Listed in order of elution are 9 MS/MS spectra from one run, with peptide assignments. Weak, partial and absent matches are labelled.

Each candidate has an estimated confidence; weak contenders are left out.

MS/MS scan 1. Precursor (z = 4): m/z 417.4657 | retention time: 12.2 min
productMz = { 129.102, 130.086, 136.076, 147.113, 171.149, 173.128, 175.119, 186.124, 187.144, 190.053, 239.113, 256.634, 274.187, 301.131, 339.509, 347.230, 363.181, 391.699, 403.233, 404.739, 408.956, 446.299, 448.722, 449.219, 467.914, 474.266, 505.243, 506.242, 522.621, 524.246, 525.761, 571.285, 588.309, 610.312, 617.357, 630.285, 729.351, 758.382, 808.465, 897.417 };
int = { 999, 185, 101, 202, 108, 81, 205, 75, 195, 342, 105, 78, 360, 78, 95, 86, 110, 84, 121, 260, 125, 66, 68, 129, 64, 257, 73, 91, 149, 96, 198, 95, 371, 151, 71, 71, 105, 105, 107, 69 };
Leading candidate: QKYHTINGHNAEVR
Estimated probability: 99%
Peak assignments: y5 = 588.309; y2 = 274.187; y4 = 474.266; y1 = 175.119; y3 = 403.233; imm. Y = 136.076; y5-NH3 = 571.285; y7^2 = 391.699; y8^2 = 448.722

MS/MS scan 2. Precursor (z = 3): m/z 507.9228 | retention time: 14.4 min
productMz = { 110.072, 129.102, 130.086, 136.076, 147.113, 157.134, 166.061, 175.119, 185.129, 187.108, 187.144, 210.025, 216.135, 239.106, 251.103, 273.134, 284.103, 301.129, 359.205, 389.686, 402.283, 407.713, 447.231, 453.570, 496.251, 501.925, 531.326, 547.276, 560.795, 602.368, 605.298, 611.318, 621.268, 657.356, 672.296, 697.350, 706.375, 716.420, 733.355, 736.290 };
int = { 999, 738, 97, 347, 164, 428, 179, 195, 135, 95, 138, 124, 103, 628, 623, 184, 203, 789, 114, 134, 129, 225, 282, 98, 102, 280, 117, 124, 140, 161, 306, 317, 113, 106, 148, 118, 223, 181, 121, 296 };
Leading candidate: YHTINGHN[Ammonia-loss]AEVRK
Estimated probability: 65%
Alternatives: YHTIN[Ammonia-loss]GHNAEVRK (5%)
Peak assignments (first sequence): imm. H = 110.072; b2 = 301.129; y1-H2O = 129.102; imm. Y = 136.076; y11^2 = 611.318; y8^2 = 447.231; precursor-H2O^3 = 501.925; a2 = 273.134; y1 = 147.113; y5 = 602.368; y10^2 = 560.795; y3 = 402.283; y4 = 531.326; y12^3 = 453.570; y1-NH3 = 130.086

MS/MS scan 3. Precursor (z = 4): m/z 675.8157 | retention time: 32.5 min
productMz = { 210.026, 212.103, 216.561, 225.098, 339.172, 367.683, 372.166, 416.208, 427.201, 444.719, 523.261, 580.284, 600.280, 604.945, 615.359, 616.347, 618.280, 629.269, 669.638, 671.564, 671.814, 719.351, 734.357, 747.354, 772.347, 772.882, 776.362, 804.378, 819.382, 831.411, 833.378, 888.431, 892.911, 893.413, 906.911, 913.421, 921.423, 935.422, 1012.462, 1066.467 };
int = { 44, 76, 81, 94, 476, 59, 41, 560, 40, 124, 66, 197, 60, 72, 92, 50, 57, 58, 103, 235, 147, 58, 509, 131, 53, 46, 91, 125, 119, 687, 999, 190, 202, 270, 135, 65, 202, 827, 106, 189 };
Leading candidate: SGR[Dimethyl]GGNFGFGDSRGGGGNFGPGPGSNFR
Estimated probability: 20%
Alternatives: SGRGGNFGFGDSR[Dimethyl]GGGGNFGPGPGSNFR (15%)
Peak assignments (first sequence): b18^2 = 833.378; b20^2 = 935.422; y8 = 831.411; y8^2 = 416.208; y7 = 734.357; y6^2 = 339.172; precursor-NH3^4 = 671.564; y5 = 580.284; y9 = 888.431; precursor-NH3^4+i = 671.814; b19^2 = 906.911; y9^2 = 444.719; b22^2 = 1012.462; b17^2 = 776.362; int(GPG) = 212.103; b19^3 = 604.945; y4 = 523.261; y7^2 = 367.683; y24^3 = 772.347

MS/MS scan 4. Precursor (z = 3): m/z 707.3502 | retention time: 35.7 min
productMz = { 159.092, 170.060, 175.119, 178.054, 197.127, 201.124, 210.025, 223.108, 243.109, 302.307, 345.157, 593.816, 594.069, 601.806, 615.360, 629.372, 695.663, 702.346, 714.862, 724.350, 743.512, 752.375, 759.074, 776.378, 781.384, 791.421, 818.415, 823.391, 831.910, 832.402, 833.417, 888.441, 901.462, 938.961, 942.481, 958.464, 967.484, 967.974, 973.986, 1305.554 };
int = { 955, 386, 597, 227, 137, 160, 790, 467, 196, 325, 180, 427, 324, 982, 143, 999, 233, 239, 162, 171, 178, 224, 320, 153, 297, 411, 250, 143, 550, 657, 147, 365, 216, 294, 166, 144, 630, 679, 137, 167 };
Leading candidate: WGTLTDC[Carbamidomethyl]VVM[Carbamidomethyl]RDPQTKR
Estimated probability: 20%
Alternatives: WGTLTD[Carbamidomethyl]C[Carbamidomethyl]VVMRDPQTKR (10%); WGTLTDC[Carbamidomethyl]VVMRD[Carbamidomethyl]PQTKR (10%)
Peak assignments (first sequence): y5 = 629.372; imm. W = 159.092; y16^2 = 967.484; y1 = 175.119; y13^2 = 831.910; y14^2 = 888.441; y12^2 = 781.384; y15^2 = 938.961; b3 = 345.157; y11-H2O^2 = 714.862; y16-H2O^2 = 958.464; y13-NH3^2 = 823.391

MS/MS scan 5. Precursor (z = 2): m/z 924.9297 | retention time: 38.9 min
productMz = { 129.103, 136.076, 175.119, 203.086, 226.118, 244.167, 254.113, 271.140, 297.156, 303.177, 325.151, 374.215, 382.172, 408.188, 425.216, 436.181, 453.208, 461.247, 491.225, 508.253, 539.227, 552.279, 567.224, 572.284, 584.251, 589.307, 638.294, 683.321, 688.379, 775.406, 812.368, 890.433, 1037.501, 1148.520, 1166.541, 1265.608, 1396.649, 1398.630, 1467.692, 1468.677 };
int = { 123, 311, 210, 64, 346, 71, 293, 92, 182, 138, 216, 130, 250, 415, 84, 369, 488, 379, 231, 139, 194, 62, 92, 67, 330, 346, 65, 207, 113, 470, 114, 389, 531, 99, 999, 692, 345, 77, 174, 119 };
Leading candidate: N[Ammonia-loss]GVQAMVEFDSVQSAQR
Estimated probability: 45%
Alternatives: NGVQ[Ammonia-loss]AMVEFDSVQSAQR (30%)
Peak assignments (first sequence): y10 = 1166.541; y11 = 1265.608; y9 = 1037.501; b5 = 453.208; y7 = 775.406; y8 = 890.433; y4 = 461.247; b5-NH3 = 436.181; y5 = 589.307; a3 = 226.118; y12 = 1396.649; b6 = 584.251; b3 = 254.113; b4 = 382.172; y1 = 175.119; b7 = 683.321; y13 = 1467.692; y2 = 303.177; y3 = 374.215; b8 = 812.368; y6 = 688.379; b6-NH3 = 567.224; a5 = 425.216; y5-NH3 = 572.284; int(AM) = 203.086

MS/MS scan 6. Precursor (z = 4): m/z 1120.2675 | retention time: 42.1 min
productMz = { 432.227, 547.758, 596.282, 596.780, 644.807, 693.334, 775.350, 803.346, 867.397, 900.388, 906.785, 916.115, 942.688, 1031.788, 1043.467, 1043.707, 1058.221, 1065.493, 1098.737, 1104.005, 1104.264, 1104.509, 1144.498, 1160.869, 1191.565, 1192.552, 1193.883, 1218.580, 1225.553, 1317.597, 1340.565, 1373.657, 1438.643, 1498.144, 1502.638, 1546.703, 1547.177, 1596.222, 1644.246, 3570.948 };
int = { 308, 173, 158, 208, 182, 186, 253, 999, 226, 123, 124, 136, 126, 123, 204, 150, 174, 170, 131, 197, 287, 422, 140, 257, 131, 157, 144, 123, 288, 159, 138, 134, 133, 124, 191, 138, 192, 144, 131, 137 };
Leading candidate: YGPQYGHPPPPPPPPEYGPHADSPVLMVYGLDQSKM[Oxidation]NC[Carbamidomethyl]DR at M+1
Estimated probability: 60%
Alternatives: YGPQYGHPPPPPPPPEYGPHADSPVLMVYGLDQSKM[Oxidation]N[Deamidated]C[Carbamidomethyl]DR (20%); YGPQYGHPPPPPPPPEYGPHADSPVLMVYGLDQ[Deamidated]SKM[Oxidation]NC[Carbamidomethyl]DR (5%)
Peak assignments (first sequence): b7 = 803.346; y33^3 = 1225.553; y31^3 = 1160.869; a7 = 775.350; b11^2+i = 596.780; y12 = 1502.638; b13^2 = 693.334; b12^2 = 644.807; b10^2 = 547.758; b11^2 = 596.282; y27^2 = 1546.703; y39^3 = 1438.643; b11 = 1191.565; y26^2 = 1498.144; b8 = 900.388

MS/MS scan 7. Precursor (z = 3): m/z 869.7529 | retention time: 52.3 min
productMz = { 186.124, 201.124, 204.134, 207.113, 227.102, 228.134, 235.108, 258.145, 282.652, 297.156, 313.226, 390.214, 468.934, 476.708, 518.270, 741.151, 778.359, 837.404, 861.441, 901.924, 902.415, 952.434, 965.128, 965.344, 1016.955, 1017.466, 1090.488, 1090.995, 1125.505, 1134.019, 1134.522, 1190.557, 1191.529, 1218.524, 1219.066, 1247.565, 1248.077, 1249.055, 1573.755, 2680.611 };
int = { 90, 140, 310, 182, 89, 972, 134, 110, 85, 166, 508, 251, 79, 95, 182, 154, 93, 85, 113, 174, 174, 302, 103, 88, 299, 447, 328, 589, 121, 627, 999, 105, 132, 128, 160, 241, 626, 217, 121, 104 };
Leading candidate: IGGLSFETTEESLRNYYEQWGK
Estimated probability: 99%
Peak assignments: y18^2+i = 1134.522; b3 = 228.134; y18^2 = 1134.019; y21^2+i = 1248.077; y17^2+i = 1090.995; y17^2 = 1090.488; y2 = 204.134; y15^2 = 952.434; y16^2 = 1016.955; y3 = 390.214; y21^2 = 1247.565; y4 = 518.270; int(SF-CO) = 207.113; y14^2 = 901.924; y20^2 = 1219.066; int(LS) = 201.124; int(SF) = 235.108; y18-NH3^2 = 1125.505; int(GLS) = 258.145; y19^2 = 1190.557; y12-NH3^2 = 778.359; y2-H2O = 186.124

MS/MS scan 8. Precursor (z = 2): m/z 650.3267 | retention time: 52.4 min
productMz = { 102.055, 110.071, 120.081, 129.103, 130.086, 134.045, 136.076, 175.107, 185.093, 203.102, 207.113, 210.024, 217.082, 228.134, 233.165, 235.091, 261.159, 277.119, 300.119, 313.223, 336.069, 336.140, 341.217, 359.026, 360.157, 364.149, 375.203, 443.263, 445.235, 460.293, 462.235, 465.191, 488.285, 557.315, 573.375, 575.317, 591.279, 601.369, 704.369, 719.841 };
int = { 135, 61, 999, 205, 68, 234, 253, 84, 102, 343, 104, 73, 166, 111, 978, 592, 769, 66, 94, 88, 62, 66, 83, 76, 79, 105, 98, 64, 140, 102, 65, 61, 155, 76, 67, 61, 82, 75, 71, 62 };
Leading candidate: LFIGGLSFETTD
Estimated probability: 99%
Peak assignments: imm. F = 120.081; a2 = 233.165; b2 = 261.159; y2 = 235.091; int(TT) = 203.102; y1 = 134.045; y2-H2O = 217.082; b5 = 488.285; imm. E = 102.055; int(IGG) = 228.134; int(SFE) = 364.149; a5 = 460.293; int(TT-H2O) = 185.093; int(FIGG) = 375.203; int(TT-CO) = 175.107; int(IGGL) = 341.217; b6 = 601.369; a6 = 573.375; int(FE) = 277.119; y3 = 336.140

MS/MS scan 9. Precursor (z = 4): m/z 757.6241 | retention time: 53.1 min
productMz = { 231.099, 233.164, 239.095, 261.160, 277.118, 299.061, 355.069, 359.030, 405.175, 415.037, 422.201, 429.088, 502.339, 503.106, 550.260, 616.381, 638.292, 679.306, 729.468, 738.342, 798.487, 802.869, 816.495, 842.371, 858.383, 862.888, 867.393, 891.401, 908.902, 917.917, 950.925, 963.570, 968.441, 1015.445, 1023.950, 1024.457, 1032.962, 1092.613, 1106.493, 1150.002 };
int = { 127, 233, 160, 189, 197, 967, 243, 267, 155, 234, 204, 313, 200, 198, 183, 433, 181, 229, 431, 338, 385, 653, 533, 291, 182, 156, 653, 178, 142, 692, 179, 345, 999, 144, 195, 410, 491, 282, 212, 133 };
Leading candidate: KLFIGGLSFETTEESLRNYYEQW[Dioxidation]GK
Estimated probability: 90%
Peak assignments: y15^2 = 968.441; y14^2 = 917.917; y13^2 = 867.393; y12^2 = 802.869; b8 = 816.495; y16^2 = 1032.962; b6 = 616.381; b7 = 729.468; y16-NH3^2 = 1024.457; b8-H2O = 798.487; b9 = 963.570; y11^2 = 738.342; y6 = 842.371; b10 = 1092.613; int(LF-CO) = 233.164; y5 = 679.306; y17^2 = 1106.493; y3 = 422.201; b4 = 502.339; int(FE) = 277.118; y16-H2O^2 = 1023.950; int(LF) = 261.160; y4 = 550.260; y13-H2O^2 = 858.383; y9^2 = 638.292; y3-NH3 = 405.175; y14-H2O^2 = 908.902; y18^2 = 1150.002; int(ET) = 231.099

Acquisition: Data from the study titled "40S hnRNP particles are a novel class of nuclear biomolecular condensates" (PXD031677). Species sampled: Homo sapiens. Proteins were cut into peptides with trypsin.